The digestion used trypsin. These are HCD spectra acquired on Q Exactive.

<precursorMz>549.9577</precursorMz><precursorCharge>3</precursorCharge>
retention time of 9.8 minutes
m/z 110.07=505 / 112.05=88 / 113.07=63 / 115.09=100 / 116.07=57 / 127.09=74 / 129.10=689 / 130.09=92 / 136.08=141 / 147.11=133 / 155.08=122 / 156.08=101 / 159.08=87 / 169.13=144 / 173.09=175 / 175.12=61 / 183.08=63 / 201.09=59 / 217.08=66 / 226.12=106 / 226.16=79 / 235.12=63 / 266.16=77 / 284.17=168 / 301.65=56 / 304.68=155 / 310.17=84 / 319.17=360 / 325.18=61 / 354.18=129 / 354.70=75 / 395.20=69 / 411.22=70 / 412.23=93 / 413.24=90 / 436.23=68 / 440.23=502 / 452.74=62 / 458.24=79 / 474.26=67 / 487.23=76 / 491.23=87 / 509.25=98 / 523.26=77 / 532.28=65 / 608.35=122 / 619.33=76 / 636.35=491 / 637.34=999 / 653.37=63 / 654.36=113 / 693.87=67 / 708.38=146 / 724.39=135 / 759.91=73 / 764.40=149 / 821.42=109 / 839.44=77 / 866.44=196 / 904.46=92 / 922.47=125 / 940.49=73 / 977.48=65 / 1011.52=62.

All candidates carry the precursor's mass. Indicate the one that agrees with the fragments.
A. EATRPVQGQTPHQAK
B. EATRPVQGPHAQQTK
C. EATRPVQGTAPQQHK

EATRPVQGTAPQQHK, choice C.

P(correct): 0.99
Peaks accounted for: H immonium 110.07, y1-H2O 129.10, y1-NH3 130.09, y1 147.11, GT internal 159.08, a2 173.09, b2-H2O 183.08, b2 201.09, PQ internal 226.12, y2-H2O 266.16, y2 284.17, y5++ 319.17, PVQ internal 325.18, PQQ internal 354.18, y6++ 354.70, y3-NH3 395.20, b8-H2O++ 411.22, y3 412.23, b4-H2O 440.23, b4 458.24, PQQH internal 491.23, y4-NH3 523.26, b6-H2O 636.35, y5 637.34, b6 654.36, y6 708.38, y13++ 724.39, y14++ 759.91, b7-H2O 764.40, b8-H2O 821.42, b8 839.44, y8 866.44, b9-H2O 922.47, b9 940.49, y9-NH3 977.48, b10 1011.52